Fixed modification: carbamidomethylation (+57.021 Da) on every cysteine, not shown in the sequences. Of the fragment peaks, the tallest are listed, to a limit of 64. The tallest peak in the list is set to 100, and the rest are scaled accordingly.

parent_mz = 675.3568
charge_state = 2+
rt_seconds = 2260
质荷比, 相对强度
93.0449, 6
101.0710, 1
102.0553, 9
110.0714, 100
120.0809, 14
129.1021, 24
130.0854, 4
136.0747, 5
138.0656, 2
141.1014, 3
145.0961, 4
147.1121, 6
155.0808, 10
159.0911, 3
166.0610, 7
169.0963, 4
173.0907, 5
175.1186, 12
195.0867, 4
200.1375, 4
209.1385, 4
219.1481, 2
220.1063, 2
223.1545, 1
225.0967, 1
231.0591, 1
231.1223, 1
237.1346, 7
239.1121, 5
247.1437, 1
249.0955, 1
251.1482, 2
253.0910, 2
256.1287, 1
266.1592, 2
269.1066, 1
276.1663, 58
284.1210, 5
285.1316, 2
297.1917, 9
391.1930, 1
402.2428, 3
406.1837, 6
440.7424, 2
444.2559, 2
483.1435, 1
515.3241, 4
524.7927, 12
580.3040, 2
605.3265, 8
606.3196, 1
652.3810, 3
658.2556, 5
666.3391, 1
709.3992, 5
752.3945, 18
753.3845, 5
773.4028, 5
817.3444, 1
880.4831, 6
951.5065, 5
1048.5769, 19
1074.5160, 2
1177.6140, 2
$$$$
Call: ATEPAKFTIDTR
Match confidence: secure, 99%
Also possible: none
Modifications: none
Molecular formula: C59H96N16O20
Mass error: +0.3 ppm
Share of listed intensity explained: 43%
Backbone bonds with an ion: 8 of 11
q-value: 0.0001
Organism: Dreissena polymorpha
Order not fixed by the main ion series: A1-T2, P4-A5, T8-I9
Annotation:
immonium E 102.0553
immonium F 120.0809
a2 145.0961
b2-H2O 155.0808
b2 173.0907
y1 175.1186
y2 276.1663
b3-H2O 284.1210
PAK internal 297.1917
y3 391.1930
y7(2+) 440.7424
y9(2+) 524.7927
b6-H2O 580.3040
y5 605.3265
prec-H2O(2+) 666.3391
y6 752.3945
y7 880.4831
y9 1048.5769
y10 1177.6140

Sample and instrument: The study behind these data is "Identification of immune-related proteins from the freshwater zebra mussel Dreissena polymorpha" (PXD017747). Sample: Dreissena polymorpha. The digest was prepared with trypsin. MS instrument: Q Exactive HF.